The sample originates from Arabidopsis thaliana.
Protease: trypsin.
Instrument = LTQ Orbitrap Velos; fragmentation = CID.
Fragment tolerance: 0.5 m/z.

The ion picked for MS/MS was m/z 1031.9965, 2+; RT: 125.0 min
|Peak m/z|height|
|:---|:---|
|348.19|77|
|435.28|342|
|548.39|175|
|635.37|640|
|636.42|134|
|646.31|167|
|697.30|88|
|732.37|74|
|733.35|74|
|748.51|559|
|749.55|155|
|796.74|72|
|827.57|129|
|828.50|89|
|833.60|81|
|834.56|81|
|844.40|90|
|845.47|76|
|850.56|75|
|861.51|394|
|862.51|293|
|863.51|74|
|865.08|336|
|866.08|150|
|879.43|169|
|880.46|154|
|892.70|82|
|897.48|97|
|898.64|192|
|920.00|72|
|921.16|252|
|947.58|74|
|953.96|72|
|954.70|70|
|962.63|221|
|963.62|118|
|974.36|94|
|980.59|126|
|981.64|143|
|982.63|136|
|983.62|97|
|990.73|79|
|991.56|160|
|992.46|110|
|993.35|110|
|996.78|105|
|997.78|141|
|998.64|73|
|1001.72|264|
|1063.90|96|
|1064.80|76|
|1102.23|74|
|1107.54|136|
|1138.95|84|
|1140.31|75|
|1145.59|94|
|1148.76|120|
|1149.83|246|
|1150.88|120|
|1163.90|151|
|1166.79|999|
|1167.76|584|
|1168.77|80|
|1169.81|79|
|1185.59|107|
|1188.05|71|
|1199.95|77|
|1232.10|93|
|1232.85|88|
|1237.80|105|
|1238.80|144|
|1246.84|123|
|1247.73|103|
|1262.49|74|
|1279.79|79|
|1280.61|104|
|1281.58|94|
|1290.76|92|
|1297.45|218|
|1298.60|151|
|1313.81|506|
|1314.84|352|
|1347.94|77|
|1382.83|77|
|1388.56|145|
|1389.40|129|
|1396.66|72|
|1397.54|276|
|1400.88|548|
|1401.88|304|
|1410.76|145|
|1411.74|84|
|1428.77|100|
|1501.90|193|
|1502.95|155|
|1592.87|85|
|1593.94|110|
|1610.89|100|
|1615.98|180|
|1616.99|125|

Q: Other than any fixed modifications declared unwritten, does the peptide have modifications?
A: Yes, carbamidomethylation on C1.

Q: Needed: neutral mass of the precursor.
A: 2061.978 Da [(m/z − 1.00728) × 2].

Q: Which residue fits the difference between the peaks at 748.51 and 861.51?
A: The match is leucine or isoleucine (L/I): gap 113.00, residue mass 113.08.

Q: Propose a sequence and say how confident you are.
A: C[Carbamidomethyl]GTENTSFFGTILSISSGGK
Est. probability: 99%
Other candidates: n/a

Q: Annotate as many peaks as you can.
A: y4 (348.19), y5 (435.28), y6 (548.39), y7 (635.37), y7 isotope (636.42), b6-NH3 (646.31), b7-H2O (732.37), b7-NH3 (733.35), y8 (748.51), y8 isotope (749.55), y9 (861.51), b8-H2O (879.43), b8 (897.48), y10 (962.63), y10 isotope (963.62), y12-H2O (1148.76), y12 (1166.79), y12 isotope (1167.76), b11-NH3 (1185.59), y13 (1313.81), y13 isotope (1314.84), y14-H2O (1382.83), y14 (1400.88), y14 isotope (1401.88), b13-H2O (1410.76), b13 (1428.77), y15 (1501.90), y15 isotope (1502.95), b15-H2O (1610.89), y16 (1615.98), y16 isotope (1616.99)